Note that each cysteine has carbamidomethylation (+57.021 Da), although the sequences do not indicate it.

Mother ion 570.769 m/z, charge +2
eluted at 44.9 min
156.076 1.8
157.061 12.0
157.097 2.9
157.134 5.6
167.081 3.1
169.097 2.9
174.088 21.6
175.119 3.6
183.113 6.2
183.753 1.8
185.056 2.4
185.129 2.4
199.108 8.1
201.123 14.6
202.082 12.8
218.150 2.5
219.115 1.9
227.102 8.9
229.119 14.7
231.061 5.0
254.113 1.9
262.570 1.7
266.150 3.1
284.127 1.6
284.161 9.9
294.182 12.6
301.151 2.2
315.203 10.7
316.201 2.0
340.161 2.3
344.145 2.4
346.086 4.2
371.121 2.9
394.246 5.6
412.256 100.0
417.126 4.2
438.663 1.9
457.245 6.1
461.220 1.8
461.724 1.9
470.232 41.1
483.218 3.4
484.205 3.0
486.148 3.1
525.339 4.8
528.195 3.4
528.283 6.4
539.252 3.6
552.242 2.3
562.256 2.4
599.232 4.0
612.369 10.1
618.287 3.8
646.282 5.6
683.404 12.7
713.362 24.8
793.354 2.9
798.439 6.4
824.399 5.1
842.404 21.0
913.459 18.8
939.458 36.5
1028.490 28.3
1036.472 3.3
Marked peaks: 470.232 [y8^2+]; 939.458 [y8]; 713.362 [y6]; 174.088 [a2]; 842.404 [y7]; 202.082 [b2]; 294.182 [y2]; 528.283 [y4]; 457.245 [y3]; 646.282 [int. PEGQAY]; 824.399 [y7-18]; 483.218 [int. PEGQA]; 562.256 [parent-17^2+]; 185.056 [b2-17]; 461.724 [y8-17^2+]; 284.127 [int. PEG]
Putative peptide: NSPEGQAYFK, 99%
Formula: C51H73N13O17 | Calculated mass: 1139.5247 Da | Cleavages seen: 6 of 9 | Protein: tRNA-splicing ligase RtcB (rtcB, O66450) | Measured neutral mass: 1139.523 Da | Peptide ends: one end was not made by the enzyme

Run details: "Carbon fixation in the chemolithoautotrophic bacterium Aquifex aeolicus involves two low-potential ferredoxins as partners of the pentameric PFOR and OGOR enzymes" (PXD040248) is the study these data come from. The sample was obtained from Aquifex aeolicus. For digestion, trypsin was used. The spectra come from Q Exactive, and fragmentation was by HCD.